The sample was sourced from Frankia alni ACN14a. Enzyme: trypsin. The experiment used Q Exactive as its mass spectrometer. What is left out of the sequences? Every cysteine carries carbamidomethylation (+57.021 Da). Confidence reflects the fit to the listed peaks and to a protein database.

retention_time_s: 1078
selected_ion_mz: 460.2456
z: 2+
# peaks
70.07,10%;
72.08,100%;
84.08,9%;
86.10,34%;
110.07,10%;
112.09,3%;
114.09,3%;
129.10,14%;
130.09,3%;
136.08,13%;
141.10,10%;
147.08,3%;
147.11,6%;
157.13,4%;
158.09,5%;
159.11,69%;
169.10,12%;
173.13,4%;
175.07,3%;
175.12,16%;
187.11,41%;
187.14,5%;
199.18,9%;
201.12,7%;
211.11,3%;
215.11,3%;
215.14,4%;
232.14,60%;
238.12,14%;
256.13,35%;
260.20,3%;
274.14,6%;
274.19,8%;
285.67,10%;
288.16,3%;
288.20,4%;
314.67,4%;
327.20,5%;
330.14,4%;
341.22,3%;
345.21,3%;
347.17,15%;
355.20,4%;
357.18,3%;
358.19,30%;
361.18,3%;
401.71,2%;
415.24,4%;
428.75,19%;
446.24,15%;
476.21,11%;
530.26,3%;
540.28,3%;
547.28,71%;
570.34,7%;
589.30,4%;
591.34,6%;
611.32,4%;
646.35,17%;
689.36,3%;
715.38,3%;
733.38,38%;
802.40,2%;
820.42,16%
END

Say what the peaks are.
175.12: y1; 232.14: y2; 347.17: y3; 446.24: y4; 547.28: y5; 646.35: y6; 733.38: y7; 820.42: y8; 187.11: b2; 274.14: b3; 158.09: y1-17; 215.11: y2-17; 330.14: y3-17; 530.26: y5-17; 314.67: y6-18^2; 358.19: y7-18^2; 802.40: y8-18; 401.71: y8-18^2; 169.10: b2-18; 256.13: b3-18; 355.20: b4-18; 159.11: a2; 147.08: int(SS-28); 173.13: int(VT-28); 175.07: int(SS); 201.12: int(VT); 288.16: int(SVT); 72.08: imm(V); 112.09: imm(R-17)

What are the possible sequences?
VSSVTVDGR
Chance of being right: 99%

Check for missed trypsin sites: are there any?
It has none.

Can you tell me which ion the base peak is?
Peak m/z 72.08 -> imm(V): the immonium ion of valine.

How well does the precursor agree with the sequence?
The calculated m/z equals 460.2458; accordingly, the error equals -0.4 ppm.

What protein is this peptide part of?
Glycosyl transferase (FRAAL1237, Q0RRC2), residues 177 to 185.